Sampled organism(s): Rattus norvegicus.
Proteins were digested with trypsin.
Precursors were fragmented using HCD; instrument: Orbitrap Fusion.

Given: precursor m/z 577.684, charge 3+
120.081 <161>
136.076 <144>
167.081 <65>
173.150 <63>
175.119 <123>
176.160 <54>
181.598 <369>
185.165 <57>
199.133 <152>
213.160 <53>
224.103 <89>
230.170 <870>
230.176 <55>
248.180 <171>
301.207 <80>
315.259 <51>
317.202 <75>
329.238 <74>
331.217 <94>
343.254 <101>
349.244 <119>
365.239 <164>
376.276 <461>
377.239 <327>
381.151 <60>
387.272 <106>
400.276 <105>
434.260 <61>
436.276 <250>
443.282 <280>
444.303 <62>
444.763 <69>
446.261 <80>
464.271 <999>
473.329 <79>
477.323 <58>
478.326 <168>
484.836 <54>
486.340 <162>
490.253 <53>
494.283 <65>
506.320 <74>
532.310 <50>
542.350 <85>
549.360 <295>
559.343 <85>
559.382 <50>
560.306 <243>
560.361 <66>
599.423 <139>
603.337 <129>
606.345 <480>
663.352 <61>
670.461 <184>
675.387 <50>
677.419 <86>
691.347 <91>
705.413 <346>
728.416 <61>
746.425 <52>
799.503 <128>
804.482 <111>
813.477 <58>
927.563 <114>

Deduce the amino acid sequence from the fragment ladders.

The precursor ion (m/z 577.684, charge 3+) has a neutral mass of 1730.030 Da.

From a start of water plus a proton (19.018), the y ions read from the C-terminal end:
y1 175.119: +156.101 = R
y3 387.272: +212.153 = a gap that fits L/I + V (order open)
y4 486.340: +99.068 = V
y5 599.423: +113.083 = L/I
y6 670.461: +71.038 = A
y7 799.503: +129.042 = E
y8 927.563: +128.060 = Q
Delta (MH+ - last y): 803.47 = residues left unassigned

b-ion ladder, read starting at the N-terminus, from a single proton (1.007):
b1 329.238: +328.231 = V with the terminal +229.16
b2 443.282: +114.044 = N
b3 606.345: +163.063 = Y
b4 705.413: +99.068 = V
b5 804.482: +99.069 = V

Result: [+229.1629]-VNYVVQEALV[gap 212.153]R, incomplete where a mass is shown. Leu and Ile weigh the same, so both are written L.

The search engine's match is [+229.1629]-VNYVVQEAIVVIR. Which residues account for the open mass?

- VI: calculated 212.152, observed 212.153
Calculated mass 1730.029 Da; observed 1730.030 Da.

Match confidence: 0.99
Peak assignments:
ion	m/z
y1	175.119
y3	387.272
y4	486.340
y5	599.423
y6	670.461
y7	799.503
y8	927.563
b1	329.238
b2	443.282
b3	606.345
b4	705.413
b5	804.482
a4	677.419
immonium Y	136.076
whole tag	230.170